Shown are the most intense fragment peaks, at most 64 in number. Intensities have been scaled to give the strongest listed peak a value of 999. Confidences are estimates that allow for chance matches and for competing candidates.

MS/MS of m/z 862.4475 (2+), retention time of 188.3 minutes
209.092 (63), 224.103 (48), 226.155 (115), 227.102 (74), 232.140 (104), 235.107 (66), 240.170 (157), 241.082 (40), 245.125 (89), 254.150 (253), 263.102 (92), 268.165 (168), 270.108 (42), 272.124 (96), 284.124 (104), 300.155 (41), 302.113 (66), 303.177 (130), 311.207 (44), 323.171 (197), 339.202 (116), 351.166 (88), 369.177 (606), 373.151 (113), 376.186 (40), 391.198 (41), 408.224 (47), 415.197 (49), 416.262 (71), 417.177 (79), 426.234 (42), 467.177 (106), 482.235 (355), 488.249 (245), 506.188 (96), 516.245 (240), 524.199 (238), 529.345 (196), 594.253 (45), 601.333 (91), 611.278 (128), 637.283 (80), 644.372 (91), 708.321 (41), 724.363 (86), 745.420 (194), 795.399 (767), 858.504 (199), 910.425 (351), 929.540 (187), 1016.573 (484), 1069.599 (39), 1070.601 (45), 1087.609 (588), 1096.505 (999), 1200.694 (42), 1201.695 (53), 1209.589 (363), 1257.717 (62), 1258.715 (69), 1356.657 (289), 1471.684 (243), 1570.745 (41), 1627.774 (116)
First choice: [-17.0265]-QEEPGLASALTDLLAGR
ID confidence: 98%
Formula: C74H122N20O27
Precursor error: +0.9 ppm
Explained intensity: 34%
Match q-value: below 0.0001
From protein: Transketolase (tkt, Q8KBB9)
Location: 339-355
Species: Chlorobaculum tepidum
Stretches of unproven order: Q1-E2, E3-P4, G16-R17
Assignments: {"232.140": "y2 +GR", "303.177": "y3 +A", "416.262": "y4 +L", "529.345": "y5 +L", "644.372": "y6 +D", "745.420": "y7 +T", "858.504": "y8 +L", "929.540": "y9 +A", "1016.573": "y10 +S", "1087.609": "y11 +A", "1200.694": "y12 +L", "1257.717": "y13 +G", "241.082": "b2 +[-17.0265]-QE", "467.177": "b4 +EP", "524.199": "b5 +G", "637.283": "b6 +L", "708.321": "b7 +A", "1069.599": "y11-H2O", "506.188": "b5-H2O", "268.165": "int. PGL", "284.124": "int. EPG", "339.202": "int. PGLA", "426.234": "int. PGLAS", "1070.601": "y11-H2O isotope", "1201.695": "y12 isotope", "1258.715": "y13 isotope"}

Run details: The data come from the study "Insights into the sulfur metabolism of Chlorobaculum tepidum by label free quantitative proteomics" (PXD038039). Sample source (organism): Chlorobaculum tepidum TLS. Sample details: material: whole cell lysate; time: 20 hours post incubation. Protein digestion was performed with trypsin. Fragmentation mode: HCD.